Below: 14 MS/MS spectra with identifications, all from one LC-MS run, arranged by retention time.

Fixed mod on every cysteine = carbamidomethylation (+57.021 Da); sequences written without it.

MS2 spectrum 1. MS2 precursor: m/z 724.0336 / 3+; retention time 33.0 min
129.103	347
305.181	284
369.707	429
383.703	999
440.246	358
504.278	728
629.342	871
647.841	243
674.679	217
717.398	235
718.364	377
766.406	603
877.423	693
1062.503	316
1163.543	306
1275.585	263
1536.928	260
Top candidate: MREIVHLQTGQCGNQIGTK
Estimated confidence: 0.90
Error: +0.3 ppm
Bonds covered: 8 of 18
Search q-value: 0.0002
Observed mass: 2169.079 Da
Stretches of unproven order: M1-V5, G10-Q11, G13-I16, G17-K19
Identified fragments: 129.10 [y1-H2O], 305.18 [y3], 383.70 [b6++], 440.25 [b7++], 504.28 [b8++], 629.34 [b5], 717.40 [y7], 718.36 [parent-NH3+++], 766.41 [b6], 877.42 [y8], 1062.50 [y10], 1163.54 [y11]

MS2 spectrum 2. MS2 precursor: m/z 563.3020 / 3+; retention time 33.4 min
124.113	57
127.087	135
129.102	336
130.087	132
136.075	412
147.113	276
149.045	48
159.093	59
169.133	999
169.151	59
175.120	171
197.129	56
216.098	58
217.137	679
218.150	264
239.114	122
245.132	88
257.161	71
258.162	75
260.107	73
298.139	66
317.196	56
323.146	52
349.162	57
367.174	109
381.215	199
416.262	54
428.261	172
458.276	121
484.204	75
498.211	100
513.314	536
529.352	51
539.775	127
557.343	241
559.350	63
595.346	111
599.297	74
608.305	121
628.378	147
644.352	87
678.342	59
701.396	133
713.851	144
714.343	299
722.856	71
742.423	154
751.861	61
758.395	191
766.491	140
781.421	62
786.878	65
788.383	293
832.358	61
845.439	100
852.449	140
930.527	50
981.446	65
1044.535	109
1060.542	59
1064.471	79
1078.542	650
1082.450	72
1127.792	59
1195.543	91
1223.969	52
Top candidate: RTSLVANTSNMPVAAR
Estimated confidence: 0.99
Error: +0.4 ppm
Bonds covered: 11 of 15
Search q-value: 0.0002
Observed mass: 1686.884 Da
Stretches of unproven order: R1-L4
Identified fragments: 175.12 [y1], 257.16 [y5++], 317.20 [y3], 416.26 [y4], 458.28 [b4], 513.31 [y5], 557.34 [b5], 628.38 [b6], 644.35 [y6], 742.42 [b7], 758.40 [y7], 845.44 [y8], 1044.54 [b10]

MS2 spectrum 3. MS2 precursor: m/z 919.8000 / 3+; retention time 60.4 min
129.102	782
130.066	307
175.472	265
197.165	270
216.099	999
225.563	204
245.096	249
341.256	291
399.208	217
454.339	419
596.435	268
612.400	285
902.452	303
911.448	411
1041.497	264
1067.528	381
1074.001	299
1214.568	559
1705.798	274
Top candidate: KVIISAPSADAPM[Oxidation]FVM[Oxidation]GVNEEKYTK
Estimated confidence: 0.90
Error: +0.6 ppm
Bonds covered: 7 of 24
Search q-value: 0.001
Protein match: Glyceraldehyde-3-phosphate dehydrogenase (GAPDH, A0A4Y5WRP7)
Observed mass: 2756.378 Da
Stretches of unproven order: K1-I3, S5-A6, P7-V15, G17-V18, E20-K25
Identified fragments: 129.10 [y1-H2O], 341.26 [b3], 399.21 [y6++], 454.34 [b4], 612.40 [b6], 911.45 [y7], 1067.53 [y9], 1214.57 [y10]

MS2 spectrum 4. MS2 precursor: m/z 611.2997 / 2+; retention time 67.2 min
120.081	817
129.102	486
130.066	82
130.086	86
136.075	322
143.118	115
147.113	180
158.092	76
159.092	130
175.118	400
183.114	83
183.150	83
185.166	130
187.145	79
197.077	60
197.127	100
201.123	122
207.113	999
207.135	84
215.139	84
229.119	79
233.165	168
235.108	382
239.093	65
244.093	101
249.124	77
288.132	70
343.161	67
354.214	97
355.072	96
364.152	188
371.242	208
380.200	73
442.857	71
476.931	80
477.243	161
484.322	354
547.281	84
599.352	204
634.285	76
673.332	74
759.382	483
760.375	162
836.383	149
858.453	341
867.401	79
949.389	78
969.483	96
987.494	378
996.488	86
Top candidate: SFEVCDLPVR
Estimated confidence: 0.99
Error: -0.9 ppm
Bonds covered: 7 of 9
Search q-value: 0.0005
Observed mass: 1220.585 Da
Stretches of unproven order: S1-F2, P8-V9
Identified fragments: 120.08 [Imm-F], 158.09 [y1-NH3], 175.12 [y1], 197.13 [internal PV], 201.12 [internal EV-CO], 207.11 [a2], 229.12 [internal EV], 235.11 [b2], 354.21 [y3-NH3], 364.15 [b3], 371.24 [y3], 380.20 [y6++], 484.32 [y4], 599.35 [y5], 759.38 [y6], 858.45 [y7], 969.48 [y8-H2O], 987.49 [y8]

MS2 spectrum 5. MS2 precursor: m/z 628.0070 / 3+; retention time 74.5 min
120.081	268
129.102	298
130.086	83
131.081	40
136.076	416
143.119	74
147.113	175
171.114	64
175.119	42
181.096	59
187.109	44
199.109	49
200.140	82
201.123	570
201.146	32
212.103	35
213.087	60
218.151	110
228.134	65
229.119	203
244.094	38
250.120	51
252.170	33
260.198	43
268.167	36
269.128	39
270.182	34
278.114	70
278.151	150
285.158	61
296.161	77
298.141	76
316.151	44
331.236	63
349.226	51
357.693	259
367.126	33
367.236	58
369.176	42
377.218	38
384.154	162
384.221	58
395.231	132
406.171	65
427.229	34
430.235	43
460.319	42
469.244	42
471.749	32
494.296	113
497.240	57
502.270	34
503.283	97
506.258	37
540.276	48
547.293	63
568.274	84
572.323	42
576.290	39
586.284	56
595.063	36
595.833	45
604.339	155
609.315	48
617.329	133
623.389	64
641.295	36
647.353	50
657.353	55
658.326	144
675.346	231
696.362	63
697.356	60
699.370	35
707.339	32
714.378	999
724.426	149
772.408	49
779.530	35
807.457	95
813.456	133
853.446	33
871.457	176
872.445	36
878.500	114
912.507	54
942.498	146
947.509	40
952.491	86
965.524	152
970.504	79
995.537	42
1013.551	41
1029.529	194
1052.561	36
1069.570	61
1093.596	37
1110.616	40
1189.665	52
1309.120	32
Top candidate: VGINYQPPTVVPNGDLAK
Estimated confidence: 0.99
Error: -0.2 ppm
Bonds covered: 14 of 17
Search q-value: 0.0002
Observed mass: 1880.999 Da
Stretches of unproven order: V1-I3, G14-D15
Identified fragments: 129.10 [a2], 130.09 [y1-NH3], 136.08 [Imm-Y], 143.12 [internal GI-CO], 147.11 [y1], 171.11 [internal GI], 181.10 [internal PT-H2O], 199.11 [internal PT], 200.14 [y2-H2O], 201.12 [y2-NH3], 212.10 [internal PN], 218.15 [y2], 228.13 [internal IN], 229.12 [internal DL], 250.12 [internal NY-CO], 252.17 [b3-H2O], 270.18 [b3], 278.11 [internal NY], 278.15 [internal PPT-H2O], 285.16 [internal GIN], 296.16 [internal PPT], 331.24 [y3], 357.69 [y7++], 384.15 [internal PNGD], 384.22 [b4], 395.23 [internal PPTV], 406.17 [internal NYQ], 494.30 [internal PPTVV], 497.24 [internal PNGDL], 503.28 [y5], 547.29 [b5], 568.27 [internal PNGDLA], 595.83 [y12-NH3++], 604.34 [y12++], 617.33 [y6], 647.35 [a6], 658.33 [b6-NH3], 675.35 [b6], 696.36 [y7-H2O], 697.36 [y7-NH3], 714.38 [y7], 772.41 [b7], 813.46 [y8], 912.51 [y9], 952.49 [b9-H2O], 970.50 [b9], 1013.55 [y10], 1069.57 [b10], 1093.60 [y11-NH3], 1110.62 [y11], 1189.67 [y12-H2O]

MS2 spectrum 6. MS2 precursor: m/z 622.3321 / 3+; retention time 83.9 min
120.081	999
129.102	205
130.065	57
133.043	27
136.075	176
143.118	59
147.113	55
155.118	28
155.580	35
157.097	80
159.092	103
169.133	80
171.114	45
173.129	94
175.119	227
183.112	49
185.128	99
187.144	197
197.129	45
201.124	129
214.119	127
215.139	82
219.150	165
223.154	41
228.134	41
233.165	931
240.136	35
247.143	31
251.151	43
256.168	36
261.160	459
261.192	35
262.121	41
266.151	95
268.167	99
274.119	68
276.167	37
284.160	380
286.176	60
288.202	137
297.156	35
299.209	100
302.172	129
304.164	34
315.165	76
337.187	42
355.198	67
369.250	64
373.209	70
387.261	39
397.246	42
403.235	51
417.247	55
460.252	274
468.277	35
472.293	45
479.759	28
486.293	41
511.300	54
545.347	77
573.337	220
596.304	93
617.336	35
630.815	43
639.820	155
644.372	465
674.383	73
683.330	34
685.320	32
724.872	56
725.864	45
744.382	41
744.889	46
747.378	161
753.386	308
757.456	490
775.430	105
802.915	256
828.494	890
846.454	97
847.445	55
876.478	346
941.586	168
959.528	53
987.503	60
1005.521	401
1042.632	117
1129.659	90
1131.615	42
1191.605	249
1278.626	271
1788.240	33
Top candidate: LFVGGLSWETTEKELR
Estimated confidence: 0.99
Error: +0.8 ppm
Bonds covered: 12 of 15
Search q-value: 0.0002
Observed mass: 1863.974 Da
Stretches of unproven order: L1-F2, G5-L6, E12-K13
Identified fragments: 120.08 [Imm-F], 129.10 [internal VG-CO], 143.12 [internal GL-CO], 157.10 [internal VG], 159.09 [Imm-W], 171.11 [internal GL], 175.12 [y1], 214.12 [internal VGG], 219.15 [internal FV-CO], 228.13 [internal GGL], 233.17 [a2], 247.14 [internal FV], 261.16 [b2], 274.12 [internal SW], 288.20 [y2], 315.17 [internal GGLS], 417.25 [b4], 596.30 [y9++], 630.82 [y10-H2O++], 639.82 [y10++], 674.38 [b7], 724.87 [b13++], 744.38 [y13-H2O++], 744.89 [y13-H2O++ M+1], 753.39 [y13++], 775.43 [y6], 802.92 [y14++], 876.48 [y7], 987.50 [y8-H2O], 1005.52 [y8], 1191.61 [b11], 1278.63 [y10]
Probably mixed in: LSTIALALGVER, 2+, precursor 621.87. Ions: 201.12 [b2], 302.17 [b3], 304.16 [y2], 460.25 [y4], 486.29 [b5], 573.34 [y5], 644.37 [y6], 757.46 [y7], 828.49 [y8], 1042.63 [y10], 1129.66 [y11]

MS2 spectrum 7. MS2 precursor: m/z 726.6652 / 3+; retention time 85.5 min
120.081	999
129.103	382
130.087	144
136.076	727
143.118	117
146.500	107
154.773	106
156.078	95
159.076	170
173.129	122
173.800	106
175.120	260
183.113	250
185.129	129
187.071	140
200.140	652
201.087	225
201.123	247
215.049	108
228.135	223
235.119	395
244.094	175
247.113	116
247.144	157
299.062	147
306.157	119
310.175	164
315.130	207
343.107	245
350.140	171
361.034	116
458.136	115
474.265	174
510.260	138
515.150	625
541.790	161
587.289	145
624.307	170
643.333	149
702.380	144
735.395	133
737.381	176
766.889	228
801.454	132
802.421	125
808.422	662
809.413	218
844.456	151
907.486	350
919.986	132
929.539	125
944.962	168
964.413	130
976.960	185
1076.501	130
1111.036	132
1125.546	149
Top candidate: GEFYNEASNMQVAINEAYK
Estimated confidence: 0.90
Error: +0.1 ppm
Bonds covered: 7 of 18
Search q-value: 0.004
Observed mass: 2176.974 Da
Stretches of unproven order: G1-E2, F3-Q11, E16-A17, Y18-K19
Identified fragments: 120.08 [Imm-F], 129.10 [y1-H2O], 130.09 [y1-NH3], 136.08 [Imm-Y], 159.08 [a2], 187.07 [b2], 310.18 [y2], 315.13 [internal NEA], 510.26 [y4], 624.31 [y5], 737.38 [y6], 808.42 [y7], 907.49 [y8]

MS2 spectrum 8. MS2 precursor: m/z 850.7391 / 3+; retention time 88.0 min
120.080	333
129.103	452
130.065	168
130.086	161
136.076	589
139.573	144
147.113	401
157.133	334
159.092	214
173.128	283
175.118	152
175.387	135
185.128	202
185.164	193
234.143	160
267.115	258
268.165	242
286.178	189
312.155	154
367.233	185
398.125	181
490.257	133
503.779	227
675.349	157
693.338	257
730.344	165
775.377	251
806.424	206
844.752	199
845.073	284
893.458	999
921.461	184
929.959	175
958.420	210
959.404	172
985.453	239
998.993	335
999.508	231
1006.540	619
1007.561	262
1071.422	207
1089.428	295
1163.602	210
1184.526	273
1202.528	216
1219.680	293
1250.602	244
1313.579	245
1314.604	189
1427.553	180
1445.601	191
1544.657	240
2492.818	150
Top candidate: EGNDLYHEMIEGGVISLKDDTSK
Estimated confidence: 0.90
Error: -0.0 ppm
Bonds covered: 10 of 22
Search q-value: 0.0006
Observed mass: 2549.195 Da
Stretches of unproven order: E1-Y6, H7-M9, E11-G13, K18-T21
Identified fragments: 129.10 [y1-H2O], 130.09 [y1-NH3], 136.08 [Imm-Y], 147.11 [y1], 159.09 [y3-H2O++], 234.14 [y2], 398.13 [b4-H2O], 503.78 [y9++], 693.34 [y6], 806.42 [y7], 844.75 [parent-H2O+++], 845.07 [parent-NH3+++], 893.46 [y8], 921.46 [y17-NH3++], 929.96 [y17++], 1006.54 [y9], 1071.42 [b9-H2O], 1089.43 [b9], 1184.53 [b10-H2O], 1202.53 [b10], 1445.60 [b13], 1544.66 [b14]

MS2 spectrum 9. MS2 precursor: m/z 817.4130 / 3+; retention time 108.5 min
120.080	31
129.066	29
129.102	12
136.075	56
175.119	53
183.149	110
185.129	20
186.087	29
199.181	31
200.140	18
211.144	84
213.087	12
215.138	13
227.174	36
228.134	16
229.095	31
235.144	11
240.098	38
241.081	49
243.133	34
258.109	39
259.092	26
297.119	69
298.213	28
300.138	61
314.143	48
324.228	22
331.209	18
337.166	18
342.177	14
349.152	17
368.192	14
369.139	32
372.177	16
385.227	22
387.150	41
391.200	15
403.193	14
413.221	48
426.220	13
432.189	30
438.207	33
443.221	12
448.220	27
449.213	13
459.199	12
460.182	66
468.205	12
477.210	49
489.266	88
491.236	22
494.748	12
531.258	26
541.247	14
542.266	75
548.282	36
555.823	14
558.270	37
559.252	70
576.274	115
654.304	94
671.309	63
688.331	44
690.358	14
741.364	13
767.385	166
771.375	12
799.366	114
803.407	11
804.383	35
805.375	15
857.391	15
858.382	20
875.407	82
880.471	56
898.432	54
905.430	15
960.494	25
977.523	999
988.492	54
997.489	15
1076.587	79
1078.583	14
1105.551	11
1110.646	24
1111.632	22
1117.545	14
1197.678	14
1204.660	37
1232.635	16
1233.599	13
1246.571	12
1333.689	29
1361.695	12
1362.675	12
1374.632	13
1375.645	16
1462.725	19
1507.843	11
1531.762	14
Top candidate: QGQYVPMAIEEQVPIIYCGVR
Estimated confidence: 0.99
Error: +1.5 ppm
Bonds covered: 17 of 20
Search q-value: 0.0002
Observed mass: 2449.217 Da
Stretches of unproven order: Q1-G2, P6-M7, G19-V20
Identified fragments: 136.08 [Imm-Y], 175.12 [y1], 183.15 [internal PI-CO], 185.13 [internal AI], 186.09 [b2], 199.18 [internal II-CO], 200.14 [internal QV-CO], 211.14 [internal PI], 215.14 [internal IE-CO], 227.17 [internal II], 228.13 [internal QV], 240.10 [internal EQ-H2O], 241.08 [internal EE-H2O], 243.13 [internal IE], 258.11 [internal EQ], 259.09 [internal EE], 297.12 [b3-NH3], 300.14 [internal PMA], 314.14 [b3], 324.23 [internal PII], 331.21 [y3], 349.15 [internal GQY], 369.14 [internal EEQ-H2O], 372.18 [internal IEE], 387.15 [internal EEQ], 391.20 [internal QYV], 413.22 [internal PMAI], 448.22 [internal GQYV], 449.21 [a4], 459.20 [b4-H2O], 460.18 [b4-NH3], 477.21 [b4], 489.27 [y8++], 491.24 [y4], 542.27 [internal PMAIE], 548.28 [a5], 558.27 [b5-H2O], 559.25 [b5-NH3], 576.27 [b5], 654.30 [y5], 671.31 [internal PMAIEE], 767.39 [y6], 804.38 [b7], 857.39 [b8-H2O], 858.38 [b8-NH3], 875.41 [b8], 880.47 [y7], 960.49 [y8-NH3], 977.52 [y8], 988.49 [b9], 1076.59 [y9], 1117.55 [b10], 1204.66 [y10], 1246.57 [b11], 1333.69 [y11], 1374.63 [b12], 1375.65 [b12 M+1], 1462.73 [y12]

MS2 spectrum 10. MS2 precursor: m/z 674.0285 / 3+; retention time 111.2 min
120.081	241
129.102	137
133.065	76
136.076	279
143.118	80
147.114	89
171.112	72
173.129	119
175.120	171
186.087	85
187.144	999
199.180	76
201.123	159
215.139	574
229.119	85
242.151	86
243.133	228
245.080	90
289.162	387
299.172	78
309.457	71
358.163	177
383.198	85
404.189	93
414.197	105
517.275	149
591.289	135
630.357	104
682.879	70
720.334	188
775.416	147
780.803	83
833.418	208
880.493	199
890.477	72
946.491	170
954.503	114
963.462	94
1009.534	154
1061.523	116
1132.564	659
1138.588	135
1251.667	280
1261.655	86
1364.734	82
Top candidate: IEDLGQILEEHLILDNR
Estimated confidence: 0.99
Error: +0.0 ppm
Bonds covered: 13 of 16
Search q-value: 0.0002
Observed mass: 2019.064 Da
Stretches of unproven order: I1-E2, G5-Q6, H11-L12
Identified fragments: 175.12 [y1], 215.14 [a2], 243.13 [b2], 289.16 [y2], 299.17 [internal LGQ], 358.16 [b3], 404.19 [y3], 414.20 [internal DLGQ], 517.28 [y4], 630.36 [y5], 682.88 [y11++], 775.42 [y13++], 880.49 [y7], 1009.53 [y8], 1138.59 [y9], 1251.67 [y10], 1364.73 [y11]

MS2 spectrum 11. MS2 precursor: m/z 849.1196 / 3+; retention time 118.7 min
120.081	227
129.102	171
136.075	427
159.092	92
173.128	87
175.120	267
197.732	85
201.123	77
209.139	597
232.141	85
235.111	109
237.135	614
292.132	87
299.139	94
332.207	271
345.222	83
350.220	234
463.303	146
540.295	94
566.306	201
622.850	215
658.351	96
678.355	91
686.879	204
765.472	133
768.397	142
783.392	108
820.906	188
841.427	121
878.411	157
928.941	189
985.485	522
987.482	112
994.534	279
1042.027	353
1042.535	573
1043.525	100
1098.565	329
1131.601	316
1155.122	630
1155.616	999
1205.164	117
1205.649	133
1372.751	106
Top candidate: HVLIILTDMSSYAEALREVSAAR
Estimated confidence: 0.90
Error: -0.0 ppm
Bonds covered: 8 of 22
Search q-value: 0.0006
Observed mass: 2544.337 Da
Stretches of unproven order: H1-V2, M9-A22
Identified fragments: 136.08 [Imm-Y], 175.12 [y1], 209.14 [a2], 237.14 [b2], 332.21 [b3-H2O], 350.22 [b3], 463.30 [b4], 678.36 [b12-H2O++], 820.91 [y15++], 878.41 [y16++], 928.94 [y17++], 985.49 [y18++], 1042.03 [y19++], 1042.54 [y19++ M+1], 1098.57 [y20++], 1155.12 [y21++], 1155.62 [y11-NH3]

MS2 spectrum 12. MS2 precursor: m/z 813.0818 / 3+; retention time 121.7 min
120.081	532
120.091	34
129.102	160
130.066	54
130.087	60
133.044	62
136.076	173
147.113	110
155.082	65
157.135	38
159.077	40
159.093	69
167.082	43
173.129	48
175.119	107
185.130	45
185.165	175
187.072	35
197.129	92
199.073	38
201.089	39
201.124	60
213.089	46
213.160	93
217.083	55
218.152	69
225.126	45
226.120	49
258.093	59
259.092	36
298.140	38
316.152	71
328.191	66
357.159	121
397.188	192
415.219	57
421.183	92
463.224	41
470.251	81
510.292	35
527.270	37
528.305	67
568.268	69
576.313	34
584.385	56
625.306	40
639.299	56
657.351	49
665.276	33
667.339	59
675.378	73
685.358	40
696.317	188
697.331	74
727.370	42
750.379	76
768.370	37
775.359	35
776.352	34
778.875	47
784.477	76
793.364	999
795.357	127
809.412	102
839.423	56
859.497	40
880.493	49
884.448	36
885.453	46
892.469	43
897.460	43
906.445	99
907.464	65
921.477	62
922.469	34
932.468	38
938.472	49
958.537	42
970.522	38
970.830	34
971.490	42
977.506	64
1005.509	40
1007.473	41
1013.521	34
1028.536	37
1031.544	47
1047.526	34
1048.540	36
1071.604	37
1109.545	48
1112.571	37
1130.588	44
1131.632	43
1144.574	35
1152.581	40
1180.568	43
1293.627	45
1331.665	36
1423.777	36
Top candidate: VLDSLFPCVLGGTTAIPGAFGCGK
Estimated confidence: 0.99
Error: +2.2 ppm
Bonds covered: 15 of 23
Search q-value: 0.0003
Observed mass: 2436.224 Da
Stretches of unproven order: V1-L2, P7-C8, G11-T14, A19-F20, G21-G23
Identified fragments: 120.08 [Imm-F], 129.10 [y1-H2O], 130.09 [y1-NH3], 133.04 [Imm-C(cam)], 147.11 [y1], 155.08 [internal PG], 157.14 [internal AI-CO], 159.08 [internal GT], 173.13 [internal SL-CO], 185.13 [internal AI], 185.17 [a2], 201.12 [internal SL], 213.16 [b2], 226.12 [internal PGA], 258.09 [internal PC], 298.14 [internal LDS-H2O], 316.15 [internal LDS], 328.19 [b3], 357.16 [internal PCV], 397.19 [y8++], 415.22 [b4], 421.18 [y4], 463.22 [internal DSLF], 510.29 [b5-H2O], 527.27 [internal PCVLG], 528.31 [b5], 639.30 [y6], 657.35 [b6-H2O], 675.38 [b6], 696.32 [y7], 776.35 [y8-NH3], 793.36 [y8], 906.45 [y9], 932.47 [b8], 977.51 [y10], 1013.52 [b9-H2O], 1031.54 [b9], 1293.63 [y14]

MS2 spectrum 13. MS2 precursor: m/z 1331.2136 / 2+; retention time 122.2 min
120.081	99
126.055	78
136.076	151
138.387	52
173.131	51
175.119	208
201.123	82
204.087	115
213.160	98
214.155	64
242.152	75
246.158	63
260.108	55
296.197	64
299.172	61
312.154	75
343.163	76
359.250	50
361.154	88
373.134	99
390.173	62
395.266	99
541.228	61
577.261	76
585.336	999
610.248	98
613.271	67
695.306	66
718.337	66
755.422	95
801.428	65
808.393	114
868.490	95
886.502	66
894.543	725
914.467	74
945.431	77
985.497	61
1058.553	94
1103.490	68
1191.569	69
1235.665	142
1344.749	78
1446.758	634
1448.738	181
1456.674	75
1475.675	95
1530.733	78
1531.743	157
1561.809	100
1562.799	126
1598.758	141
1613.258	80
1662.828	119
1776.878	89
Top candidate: VLLSICSLLTDPNPEDPLVPEIAR
Estimated confidence: 0.90
Error: +1.2 ppm
Bonds covered: 9 of 23
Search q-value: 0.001
Observed mass: 2660.413 Da
Stretches of unproven order: V1-L2, L3-L8, T10-D11, P12-N13, P14-D16, P17-V19, P20-I22
Identified fragments: 175.12 [y1], 201.12 [internal LS], 213.16 [b2], 246.16 [y2], 361.15 [internal SIC], 395.27 [b4-H2O], 585.34 [y5], 755.42 [b7-H2O], 868.49 [b8-H2O], 886.50 [b8], 894.54 [y8], 1235.67 [y11], 1446.76 [y13], 1662.83 [y15]

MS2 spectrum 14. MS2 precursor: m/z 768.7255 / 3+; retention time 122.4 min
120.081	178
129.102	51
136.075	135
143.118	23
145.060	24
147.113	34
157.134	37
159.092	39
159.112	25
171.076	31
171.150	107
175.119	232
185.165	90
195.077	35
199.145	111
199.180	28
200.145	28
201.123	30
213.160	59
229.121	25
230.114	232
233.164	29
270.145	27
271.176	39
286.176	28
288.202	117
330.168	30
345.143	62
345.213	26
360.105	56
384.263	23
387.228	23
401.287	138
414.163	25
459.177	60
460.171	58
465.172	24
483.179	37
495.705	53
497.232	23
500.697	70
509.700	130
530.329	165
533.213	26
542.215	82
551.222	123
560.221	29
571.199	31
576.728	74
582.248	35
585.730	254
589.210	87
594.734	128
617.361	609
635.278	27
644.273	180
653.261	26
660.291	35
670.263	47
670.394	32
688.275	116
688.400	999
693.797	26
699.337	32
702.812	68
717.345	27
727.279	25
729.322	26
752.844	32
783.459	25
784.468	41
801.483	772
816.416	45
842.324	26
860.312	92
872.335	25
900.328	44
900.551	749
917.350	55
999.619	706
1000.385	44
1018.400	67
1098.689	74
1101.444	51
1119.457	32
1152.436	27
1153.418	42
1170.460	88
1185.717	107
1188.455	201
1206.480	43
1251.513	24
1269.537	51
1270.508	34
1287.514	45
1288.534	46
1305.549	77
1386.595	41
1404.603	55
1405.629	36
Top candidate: TQDDEVGDGTTSVVVLASELLR
Estimated confidence: 0.99
Error: +2.4 ppm
Bonds covered: 18 of 21
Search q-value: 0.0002
Observed mass: 2303.155 Da
Stretches of unproven order: T1-Q2, G7-G9
Identified fragments: 171.15 [internal VV-CO], 175.12 [y1], 185.17 [internal VL-CO], 199.15 [internal VV], 201.12 [internal EV-CO], 213.16 [internal VL], 229.12 [internal EV], 230.11 [b2], 271.18 [y2-NH3], 286.18 [internal SVV], 288.20 [y2], 330.17 [internal SEL], 345.14 [b3], 360.11 [internal DDE], 384.26 [y3-NH3], 401.29 [y3], 460.17 [b4], 530.33 [y4], 571.20 [b5-H2O], 589.21 [b5], 617.36 [y5], 670.26 [b6-H2O], 670.39 [y6-H2O], 688.28 [b6], 688.40 [y6], 801.48 [y7], 842.32 [b8-H2O], 900.33 [b9-NH3], 900.55 [y8], 917.35 [b9], 999.62 [y9], 1000.39 [b10-H2O], 1018.40 [b10], 1098.69 [y10], 1101.44 [b11-H2O], 1185.72 [y11], 1188.46 [b12-H2O], 1206.48 [b12], 1305.55 [b13], 1386.60 [b14-H2O], 1404.60 [b14]

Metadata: Digestion was done with trypsin. Spectra from Q Exactive HF.